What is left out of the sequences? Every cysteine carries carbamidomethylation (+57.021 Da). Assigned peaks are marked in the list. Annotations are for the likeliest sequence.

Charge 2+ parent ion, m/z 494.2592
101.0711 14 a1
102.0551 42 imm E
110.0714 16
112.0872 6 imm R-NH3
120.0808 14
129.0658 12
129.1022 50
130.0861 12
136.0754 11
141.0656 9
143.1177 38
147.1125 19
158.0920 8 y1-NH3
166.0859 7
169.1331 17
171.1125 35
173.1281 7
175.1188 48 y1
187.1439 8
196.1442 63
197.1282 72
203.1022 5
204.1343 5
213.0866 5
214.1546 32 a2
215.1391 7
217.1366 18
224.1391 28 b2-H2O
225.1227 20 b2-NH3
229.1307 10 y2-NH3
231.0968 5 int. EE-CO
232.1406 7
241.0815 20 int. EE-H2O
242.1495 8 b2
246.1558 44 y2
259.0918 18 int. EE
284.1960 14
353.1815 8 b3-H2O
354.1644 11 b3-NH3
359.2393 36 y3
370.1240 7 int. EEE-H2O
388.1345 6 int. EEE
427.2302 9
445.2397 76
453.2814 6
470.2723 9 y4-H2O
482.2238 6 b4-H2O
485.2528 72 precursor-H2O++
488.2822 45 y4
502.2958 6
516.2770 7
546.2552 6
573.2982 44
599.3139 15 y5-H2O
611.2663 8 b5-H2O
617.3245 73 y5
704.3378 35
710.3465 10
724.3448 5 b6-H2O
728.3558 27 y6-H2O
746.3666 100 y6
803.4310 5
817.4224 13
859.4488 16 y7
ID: QLEEEIAR
Certainty: 0.99
Mods: none
Chemical formula: C41H70N12O16
Calculated monoisotopic mass: 986.5033 Da
Bond coverage: 7 of 7
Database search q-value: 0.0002
Taxon: Homo sapiens
Stretches of unproven order: none

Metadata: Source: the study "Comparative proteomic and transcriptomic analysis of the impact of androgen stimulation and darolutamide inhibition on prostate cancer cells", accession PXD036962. Species of origin: Homo sapiens. Sample conditions: strain: VCaP; material: prostate cancer cell line. Digest: trypsin. Tandem mass spectra were obtained on Q Exactive Plus by means of HCD fragmentation.